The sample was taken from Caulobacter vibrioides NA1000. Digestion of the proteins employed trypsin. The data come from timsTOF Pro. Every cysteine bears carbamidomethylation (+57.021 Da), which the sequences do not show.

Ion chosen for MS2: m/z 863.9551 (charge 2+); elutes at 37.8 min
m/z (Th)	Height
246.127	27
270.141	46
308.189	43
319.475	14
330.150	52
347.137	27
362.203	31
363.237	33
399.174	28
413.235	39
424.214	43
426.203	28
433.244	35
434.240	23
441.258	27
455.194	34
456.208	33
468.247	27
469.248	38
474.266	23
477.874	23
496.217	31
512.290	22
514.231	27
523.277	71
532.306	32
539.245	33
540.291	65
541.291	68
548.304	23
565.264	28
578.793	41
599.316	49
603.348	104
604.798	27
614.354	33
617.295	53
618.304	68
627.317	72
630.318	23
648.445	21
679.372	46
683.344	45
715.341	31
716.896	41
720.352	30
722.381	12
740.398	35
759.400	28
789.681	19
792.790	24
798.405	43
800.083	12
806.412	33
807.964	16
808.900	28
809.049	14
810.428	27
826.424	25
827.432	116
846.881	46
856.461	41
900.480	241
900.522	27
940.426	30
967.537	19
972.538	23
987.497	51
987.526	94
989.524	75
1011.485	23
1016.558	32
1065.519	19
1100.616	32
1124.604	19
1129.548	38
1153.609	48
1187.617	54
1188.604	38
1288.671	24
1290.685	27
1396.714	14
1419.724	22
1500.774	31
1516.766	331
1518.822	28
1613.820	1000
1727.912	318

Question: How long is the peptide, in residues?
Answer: 18 amino acid residues.

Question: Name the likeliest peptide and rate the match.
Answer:
1. LPPMTSLSPAEAVAGSAK, probability 0.99

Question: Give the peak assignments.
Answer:
330.150 → int. PMT
362.203 → y4
433.244 → y5
468.247 → int. PAEAV
512.290 → a5
514.231 → int. PPMTS
532.306 → y6
540.291 → b5
603.348 → y7
617.295 → int. PMTSLS
627.317 → b6
722.381 → b7-18
740.398 → b7
798.405 → y17-18(2+)
827.432 → b8
900.480 → y10
987.497 → y11
1100.616 → y12
1187.617 → y13
1288.671 → y14
1419.724 → y15
1516.766 → y16
1613.820 → y17

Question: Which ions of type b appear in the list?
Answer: b5, b6, b7 and b8.

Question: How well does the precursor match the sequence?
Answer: Since the calculated m/z is 863.9558, the error works out to -0.9 ppm.

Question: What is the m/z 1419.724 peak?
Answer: That peak, m/z 1419.724, is y15: the last 15 residues (MTSLSPAEAVAGSAK), charge 1+.

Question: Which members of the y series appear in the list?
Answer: y4, y5, y6, y7, y10, y11, y12, y13, y14, y15, y16 and y17.